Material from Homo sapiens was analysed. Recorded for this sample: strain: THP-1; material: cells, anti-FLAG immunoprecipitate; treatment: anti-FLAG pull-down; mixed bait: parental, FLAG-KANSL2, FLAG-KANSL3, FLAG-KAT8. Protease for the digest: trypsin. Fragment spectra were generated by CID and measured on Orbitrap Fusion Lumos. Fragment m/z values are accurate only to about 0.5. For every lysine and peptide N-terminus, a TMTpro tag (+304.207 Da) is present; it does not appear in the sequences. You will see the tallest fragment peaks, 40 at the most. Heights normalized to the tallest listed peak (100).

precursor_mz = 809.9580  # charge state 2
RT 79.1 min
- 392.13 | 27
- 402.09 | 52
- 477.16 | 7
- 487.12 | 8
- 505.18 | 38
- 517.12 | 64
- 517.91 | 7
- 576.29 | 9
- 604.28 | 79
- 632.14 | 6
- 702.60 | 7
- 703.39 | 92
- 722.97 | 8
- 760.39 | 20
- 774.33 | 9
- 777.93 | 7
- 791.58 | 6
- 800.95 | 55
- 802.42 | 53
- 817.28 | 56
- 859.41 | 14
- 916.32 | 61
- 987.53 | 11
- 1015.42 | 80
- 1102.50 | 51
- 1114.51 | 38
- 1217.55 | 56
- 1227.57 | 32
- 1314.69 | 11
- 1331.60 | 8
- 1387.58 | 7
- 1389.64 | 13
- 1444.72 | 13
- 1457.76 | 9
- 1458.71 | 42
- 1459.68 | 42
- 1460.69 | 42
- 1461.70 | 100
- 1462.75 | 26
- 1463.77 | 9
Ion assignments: b4+ = 703.39 | y10+ = 1015.42 | b3+ = 604.28 | y4+ = 517.12 | y9+ = 916.32 | y8+ = 817.28 | b10+ = 1217.55 | parent-H2O++ = 800.95 | b5+ = 802.42 | y3+ = 402.09 | b9+ = 1102.50 | y11+ = 1114.51 | b2+ = 505.18 | y12+ = 1227.57 | b1+ = 392.13 | y7+ = 760.39 | b6+ = 859.41 | b12+ = 1444.72 | b11-NH3+ = 1314.69 | b8+ = 987.53 | a5+ = 774.33 | a3+ = 576.29 | b11+ = 1331.60 | b2-H2O+ = 487.12 | a2+ = 477.16 | y5+ = 632.14
Rank 1: SLVVVGGADDNLR
P(correct): 0.99
Mods: only the fixed ones
Calculated monoisotopic mass: 1617.9011 Da
Backbone bonds with an ion: 11 of 12
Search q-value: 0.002
Protein: KAT8 regulatory NSL complex subunit 3 (KANSL3, Q9P2N6)
Protein positions: 428-440
Measured neutral mass: 1617.901 Da
Peptide ends: one end was not made by the enzyme
Order not shown by the fragments: G7-A8